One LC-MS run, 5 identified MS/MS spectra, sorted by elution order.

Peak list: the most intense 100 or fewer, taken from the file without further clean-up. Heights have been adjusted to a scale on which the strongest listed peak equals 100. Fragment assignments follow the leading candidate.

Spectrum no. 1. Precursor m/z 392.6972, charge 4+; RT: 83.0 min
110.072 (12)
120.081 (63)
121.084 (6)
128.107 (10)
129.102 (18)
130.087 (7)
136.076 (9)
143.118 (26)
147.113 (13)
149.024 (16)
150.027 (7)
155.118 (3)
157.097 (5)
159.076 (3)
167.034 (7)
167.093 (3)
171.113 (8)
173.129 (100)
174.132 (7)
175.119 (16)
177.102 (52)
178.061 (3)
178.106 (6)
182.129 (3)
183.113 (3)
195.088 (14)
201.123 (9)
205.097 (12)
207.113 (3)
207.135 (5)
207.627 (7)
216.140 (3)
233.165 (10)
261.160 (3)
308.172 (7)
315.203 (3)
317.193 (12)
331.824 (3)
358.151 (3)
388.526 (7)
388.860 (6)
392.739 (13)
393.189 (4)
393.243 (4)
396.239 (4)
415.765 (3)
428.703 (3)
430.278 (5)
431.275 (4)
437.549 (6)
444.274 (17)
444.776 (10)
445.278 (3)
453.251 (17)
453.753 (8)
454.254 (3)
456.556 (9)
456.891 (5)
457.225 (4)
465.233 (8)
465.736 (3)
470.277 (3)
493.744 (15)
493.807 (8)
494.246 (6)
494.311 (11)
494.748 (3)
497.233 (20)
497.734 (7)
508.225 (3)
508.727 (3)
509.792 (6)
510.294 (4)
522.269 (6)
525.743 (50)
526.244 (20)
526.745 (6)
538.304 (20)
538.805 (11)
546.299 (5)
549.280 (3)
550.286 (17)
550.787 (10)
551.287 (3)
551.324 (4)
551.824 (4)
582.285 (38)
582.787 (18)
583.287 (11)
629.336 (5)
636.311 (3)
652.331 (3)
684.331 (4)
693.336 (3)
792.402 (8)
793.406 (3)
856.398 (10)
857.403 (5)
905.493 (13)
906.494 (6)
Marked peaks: 175.119 y1 | 431.275 y3 | 216.140 y3^2+ | 546.299 y4 | 693.336 y5 | 856.398 y6 | 428.703 y6^2+ | 497.233 y7^2+ | 331.824 y7^3+ | 525.743 y8^2+ | 582.285 y9^2+ | 388.526 y9^3+ | 437.549 y10^3+ | 684.331 y11^2+ | 456.556 y11^3+ | 201.123 b2 | 207.627 y3-NH3^2+ | 629.336 y5-CH4SO | 792.402 y6-CH4SO | 465.233 y7-CH4SO^2+ | 493.744 y8-CH4SO^2+ | 550.286 y9-CH4SO^2+ | 652.331 y11-CH4SO^2+ | 183.113 b2-H2O | 173.129 a2 | 143.118 IG-CO internal | 167.093 GH-CO internal | 171.113 IG internal | 177.102 GF-CO internal | 195.088 GH internal | 205.097 GF internal | 233.165 FI-CO internal | 261.160 FI internal | 308.172 IGH internal | 358.151 GHY internal | 110.072 imm. H | 120.081 imm. F | 136.076 imm. Y | 121.084 imm. F isotope | 174.132 a2 isotope | 178.106 GF-CO internal isotope | 388.860 y9^3+ isotope | 456.891 y11^3+ isotope | 457.225 y11^3+ 2nd isotope | 465.736 y7-CH4SO^2+ isotope | 494.246 y8-CH4SO^2+ isotope | 494.748 y8-CH4SO^2+ 2nd isotope | 497.734 y7^2+ isotope | 526.244 y8^2+ isotope | 526.745 y8^2+ 2nd isotope | 550.787 y9-CH4SO^2+ isotope | 551.287 y9-CH4SO^2+ 2nd isotope | 582.787 y9^2+ isotope | 583.287 y9^2+ 2nd isotope | 793.406 y6-CH4SO isotope | 857.403 y6 isotope
Candidate: SIGFIGHYM(ox)DQKR
Chance of being right: 99%
Bonds covered: 10 of 12
Measured neutral mass: 1566.760 Da

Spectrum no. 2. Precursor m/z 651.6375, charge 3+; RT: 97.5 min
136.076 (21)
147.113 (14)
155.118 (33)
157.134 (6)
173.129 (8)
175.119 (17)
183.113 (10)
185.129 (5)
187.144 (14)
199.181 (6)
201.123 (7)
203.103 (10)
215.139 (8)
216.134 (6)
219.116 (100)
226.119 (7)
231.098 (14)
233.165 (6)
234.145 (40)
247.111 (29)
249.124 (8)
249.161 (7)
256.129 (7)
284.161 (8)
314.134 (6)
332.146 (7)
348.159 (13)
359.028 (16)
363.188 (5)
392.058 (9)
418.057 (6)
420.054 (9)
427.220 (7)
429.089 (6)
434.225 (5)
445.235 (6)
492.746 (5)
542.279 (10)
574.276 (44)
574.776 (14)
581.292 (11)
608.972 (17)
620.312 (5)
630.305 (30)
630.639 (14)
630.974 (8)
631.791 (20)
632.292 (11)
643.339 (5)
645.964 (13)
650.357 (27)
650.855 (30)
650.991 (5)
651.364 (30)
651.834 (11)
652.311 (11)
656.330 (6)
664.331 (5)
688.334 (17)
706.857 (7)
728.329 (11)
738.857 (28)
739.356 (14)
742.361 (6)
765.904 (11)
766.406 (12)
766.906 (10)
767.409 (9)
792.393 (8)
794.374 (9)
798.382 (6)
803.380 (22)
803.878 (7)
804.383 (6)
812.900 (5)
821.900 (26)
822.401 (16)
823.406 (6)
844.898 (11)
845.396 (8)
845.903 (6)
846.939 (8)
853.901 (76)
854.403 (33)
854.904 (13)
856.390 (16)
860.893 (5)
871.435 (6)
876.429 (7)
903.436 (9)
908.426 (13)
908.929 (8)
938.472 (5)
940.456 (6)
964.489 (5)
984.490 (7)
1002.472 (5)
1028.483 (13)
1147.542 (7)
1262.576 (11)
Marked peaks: 147.113 y1 | 234.145 y2 | 363.188 y3 | 434.225 y4 | 581.292 y5 | 728.329 y6 | 856.390 y7 | 984.490 y8 | 492.746 y8^2+ | 1147.542 y9 | 574.276 y9^2+ | 1262.576 y10 | 631.791 y10^2+ | 688.334 y11^2+ | 738.857 y12^2+ | 803.380 y13^2+ | 853.901 y14^2+ | 903.436 y15^2+ | 247.111 b2 | 348.159 b3 | 216.134 y2-H2O | 664.331 y6-CH4SO | 792.393 y7-CH4SO | 542.279 y9-CH4SO^2+ | 656.330 y11-CH4SO^2+ | 706.857 y12-CH4SO^2+ | 794.374 y13-H2O^2+ | 821.900 y14-CH4SO^2+ | 844.898 y14-H2O^2+ | 871.435 y15-CH4SO^2+ | 183.113 b2-CH4SO | 284.161 b3-CH4SO | 742.361 b7-CH4SO | 219.116 a2 | 630.305 prec-CH4SO^3+ | 645.964 prec-NH3^3+ | 173.129 VT-CO internal | 187.144 TI-CO internal | 201.123 VT internal | 203.103 TE-CO internal | 215.139 TI internal | 231.098 TE internal | 314.134 TET-H2O internal | 332.146 TET internal | 136.076 imm. Y | 574.776 y9^2+ isotope | 630.639 prec-CH4SO^3+ isotope | 630.974 prec-CH4SO^3+ 2nd isotope | 632.292 y10^2+ isotope | 739.356 y12^2+ isotope | 803.878 y13^2+ isotope | 804.383 y13^2+ 2nd isotope | 822.401 y14-CH4SO^2+ isotope | 845.396 y14-H2O^2+ isotope | 845.903 y14-H2O^2+ 2nd isotope | 854.403 y14^2+ isotope | 854.904 y14^2+ 2nd isotope
Candidate: M(ox)VTETIDYKQM(ox)FAESK
Chance of being right: 99%
Bonds covered: 15 of 15
Protein: Dynactin subunit 1 (DCTN1-p150, P13496)
Measured neutral mass: 1951.891 Da

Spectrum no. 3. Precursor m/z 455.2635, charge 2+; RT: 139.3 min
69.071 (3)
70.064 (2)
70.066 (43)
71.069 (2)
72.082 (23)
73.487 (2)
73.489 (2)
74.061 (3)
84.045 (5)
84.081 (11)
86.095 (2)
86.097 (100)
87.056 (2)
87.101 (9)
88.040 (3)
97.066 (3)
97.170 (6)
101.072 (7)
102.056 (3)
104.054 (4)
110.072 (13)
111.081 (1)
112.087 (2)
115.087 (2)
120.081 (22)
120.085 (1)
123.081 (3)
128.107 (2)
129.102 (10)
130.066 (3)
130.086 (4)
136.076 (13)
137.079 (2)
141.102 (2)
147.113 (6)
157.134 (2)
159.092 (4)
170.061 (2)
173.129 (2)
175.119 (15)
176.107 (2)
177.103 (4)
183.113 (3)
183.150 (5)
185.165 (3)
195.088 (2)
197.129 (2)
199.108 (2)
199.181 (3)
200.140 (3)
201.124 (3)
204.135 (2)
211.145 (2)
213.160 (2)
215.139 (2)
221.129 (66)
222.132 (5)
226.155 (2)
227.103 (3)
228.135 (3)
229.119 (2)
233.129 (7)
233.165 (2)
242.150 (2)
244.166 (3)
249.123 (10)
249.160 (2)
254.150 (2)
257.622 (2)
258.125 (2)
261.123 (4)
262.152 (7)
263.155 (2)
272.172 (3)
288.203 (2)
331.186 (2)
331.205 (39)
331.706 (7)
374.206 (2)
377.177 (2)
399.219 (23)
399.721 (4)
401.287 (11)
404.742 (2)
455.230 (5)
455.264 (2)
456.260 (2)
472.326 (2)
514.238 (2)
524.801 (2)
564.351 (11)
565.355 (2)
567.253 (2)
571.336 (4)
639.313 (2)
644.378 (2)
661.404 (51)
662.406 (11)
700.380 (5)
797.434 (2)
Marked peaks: 175.119 y1 | 288.203 y2 | 401.287 y3 | 564.351 y4 | 661.404 y5 | 331.205 y5^2+ | 404.742 y6^2+ | 249.123 b2 | 644.378 y5-NH3 | 74.061 a1 | 221.129 a2 | 455.264 prec^2+ | 233.129 PY-CO internal | 261.123 PY internal | 374.206 PYL internal | 70.066 imm. P | 86.097 imm. L/I | 112.087 imm. R-NH3 | 120.081 imm. F | 136.076 imm. Y | 71.069 imm. P isotope | 87.101 imm. L/I isotope | 137.079 imm. Y isotope | 222.132 a2 isotope | 331.706 y5^2+ isotope | 565.355 y4 isotope | 662.406 y5 isotope
Candidate: TFPYLIR
Chance of being right: 99%
Bonds covered: 6 of 6
Protein: Dual E2 ubiquitin-conjugating enzyme/E3 ubiquitin-protein ligase BIRC6 (Bruce, A0A0B4KG50)
Measured neutral mass: 908.512 Da

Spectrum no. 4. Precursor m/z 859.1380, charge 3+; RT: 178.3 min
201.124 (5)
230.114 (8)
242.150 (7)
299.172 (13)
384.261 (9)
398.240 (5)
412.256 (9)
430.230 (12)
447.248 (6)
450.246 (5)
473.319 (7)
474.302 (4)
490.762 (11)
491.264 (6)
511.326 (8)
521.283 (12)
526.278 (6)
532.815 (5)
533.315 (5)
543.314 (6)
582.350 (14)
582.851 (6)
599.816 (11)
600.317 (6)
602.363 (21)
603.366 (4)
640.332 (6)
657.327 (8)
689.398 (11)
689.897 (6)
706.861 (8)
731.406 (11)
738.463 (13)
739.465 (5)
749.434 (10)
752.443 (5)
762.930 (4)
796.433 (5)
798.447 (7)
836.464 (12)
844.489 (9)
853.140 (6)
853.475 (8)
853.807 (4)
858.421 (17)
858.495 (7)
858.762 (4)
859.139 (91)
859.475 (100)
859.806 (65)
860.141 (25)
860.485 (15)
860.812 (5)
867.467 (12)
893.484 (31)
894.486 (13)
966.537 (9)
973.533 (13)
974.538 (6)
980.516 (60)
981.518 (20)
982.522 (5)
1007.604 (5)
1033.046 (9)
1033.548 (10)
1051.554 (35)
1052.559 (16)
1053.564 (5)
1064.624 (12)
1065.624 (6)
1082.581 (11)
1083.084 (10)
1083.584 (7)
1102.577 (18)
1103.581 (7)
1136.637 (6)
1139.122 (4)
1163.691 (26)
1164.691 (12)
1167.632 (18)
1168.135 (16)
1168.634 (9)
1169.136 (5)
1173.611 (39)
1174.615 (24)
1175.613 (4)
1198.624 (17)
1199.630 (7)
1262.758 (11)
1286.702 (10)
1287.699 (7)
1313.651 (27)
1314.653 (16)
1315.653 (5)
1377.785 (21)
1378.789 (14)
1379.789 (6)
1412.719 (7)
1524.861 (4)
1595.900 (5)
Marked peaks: 473.319 y4 | 602.363 y5 | 749.434 y6 | 836.464 y7 | 893.484 y8 | 447.248 y8^2+ | 980.516 y9 | 490.762 y9^2+ | 1051.554 y10 | 526.278 y10^2+ | 1198.624 y11 | 599.816 y11^2+ | 1313.651 y12 | 657.327 y12^2+ | 1412.719 y13 | 706.861 y13^2+ | 1033.046 y20^2+ | 1082.581 y21^2+ | 1139.122 y22^2+ | 1167.632 y23^2+ | 242.150 b3 | 299.172 b4 | 412.256 b5 | 511.326 b6 | 738.463 b8 | 1007.604 b11 | 1064.624 b12 | 532.815 b12^2+ | 1163.691 b13 | 1262.758 b14 | 1377.785 b15 | 689.398 b15^2+ | 1524.861 b16 | 762.930 b16^2+ | 1595.900 b17 | 798.447 b17^2+ | 384.261 a5 | 853.140 prec-H2O^3+ | 859.139 prec^3+ | 230.114 TAG internal | 491.264 y9^2+ isotope | 533.315 b12^2+ isotope | 600.317 y11^2+ isotope | 603.366 y5 isotope | 689.897 b15^2+ isotope | 739.465 b8 isotope | 853.475 prec-H2O^3+ isotope | 853.807 prec-H2O^3+ 2nd isotope | 859.475 prec^3+ isotope | 859.806 prec^3+ 2nd isotope | 860.141 prec^3+ 3rd isotope | 894.486 y8 isotope | 981.518 y9 isotope | 982.522 y9 2nd isotope | 1033.548 y20^2+ isotope | 1052.559 y10 isotope | 1053.564 y10 2nd isotope | 1065.624 b12 isotope | 1083.084 y21^2+ isotope | 1083.584 y21^2+ 2nd isotope | 1164.691 b13 isotope | 1168.135 y23^2+ isotope | 1168.634 y23^2+ 2nd isotope | 1169.136 y23^2+ 3rd isotope | 1199.630 y11 isotope | 1314.653 y12 isotope | 1315.653 y12 2nd isotope | 1378.789 b15 isotope | 1379.789 b15 2nd isotope
Candidate: GAIGLVARPTAGVVDFASGSFEAVKR
Chance of being right: 99%
Bonds covered: 17 of 25
Protein: Intermembrane lipid transfer protein Vps13 (Vps13, A1Z713)
Measured neutral mass: 2574.392 Da

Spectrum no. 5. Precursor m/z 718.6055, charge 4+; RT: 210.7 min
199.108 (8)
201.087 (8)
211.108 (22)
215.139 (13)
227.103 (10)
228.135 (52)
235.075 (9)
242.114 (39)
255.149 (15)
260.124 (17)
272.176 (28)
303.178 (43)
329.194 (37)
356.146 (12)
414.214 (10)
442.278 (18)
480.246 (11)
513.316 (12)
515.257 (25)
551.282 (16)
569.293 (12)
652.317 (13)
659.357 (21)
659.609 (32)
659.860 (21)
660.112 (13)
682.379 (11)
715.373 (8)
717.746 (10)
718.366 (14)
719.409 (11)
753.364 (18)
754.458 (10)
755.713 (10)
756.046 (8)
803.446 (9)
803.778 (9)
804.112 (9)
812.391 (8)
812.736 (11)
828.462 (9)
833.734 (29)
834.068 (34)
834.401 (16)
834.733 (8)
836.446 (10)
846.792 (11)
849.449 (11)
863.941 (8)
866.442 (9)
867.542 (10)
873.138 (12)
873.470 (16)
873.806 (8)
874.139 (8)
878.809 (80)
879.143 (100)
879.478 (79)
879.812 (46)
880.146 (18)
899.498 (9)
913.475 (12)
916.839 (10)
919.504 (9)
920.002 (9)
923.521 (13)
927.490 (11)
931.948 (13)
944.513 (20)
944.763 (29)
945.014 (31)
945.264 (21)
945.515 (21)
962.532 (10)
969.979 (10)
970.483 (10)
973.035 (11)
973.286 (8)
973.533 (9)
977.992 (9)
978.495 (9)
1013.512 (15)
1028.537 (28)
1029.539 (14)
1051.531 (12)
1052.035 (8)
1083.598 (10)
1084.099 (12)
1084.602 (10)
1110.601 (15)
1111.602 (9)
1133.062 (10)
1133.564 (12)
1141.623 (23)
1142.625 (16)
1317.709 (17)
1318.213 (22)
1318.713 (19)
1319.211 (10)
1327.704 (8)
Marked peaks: 303.178 y2 | 515.257 y4 | 652.317 y5 | 753.364 y6 | 866.442 y7 | 1013.512 y8 | 863.941 y14^2+ | 913.475 y15^2+ | 977.992 y16^2+ | 1051.531 y17^2+ | 1133.062 y18^2+ | 755.713 y18^3+ | 833.734 y20^3+ | 260.124 b3 | 242.114 b3-H2O | 756.046 y18^3+ isotope | 834.068 y20^3+ isotope | 834.401 y20^3+ 2nd isotope | 834.733 y20^3+ 3rd isotope | 978.495 y16^2+ isotope | 1052.035 y17^2+ isotope | 1133.564 y18^2+ isotope
Candidate: STAISM(ox)YFEVEEKDLVFITHPDQR
Chance of being right: 99%
Bonds covered: 13 of 23
Protein: Eukaryotic translation elongation factor 2 (eEF2, P13060)
Measured neutral mass: 2870.393 Da

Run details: Sample source (organism): Drosophila melanogaster. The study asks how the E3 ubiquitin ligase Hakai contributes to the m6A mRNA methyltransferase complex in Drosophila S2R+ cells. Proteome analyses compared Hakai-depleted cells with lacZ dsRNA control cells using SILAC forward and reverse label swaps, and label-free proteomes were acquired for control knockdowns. Experimental condition: strain: S2R+; material: cells; genotype: control knockdown (lacZ dsRNA). The digest was prepared with trypsin. Acquired on Q Exactive Plus with HCD.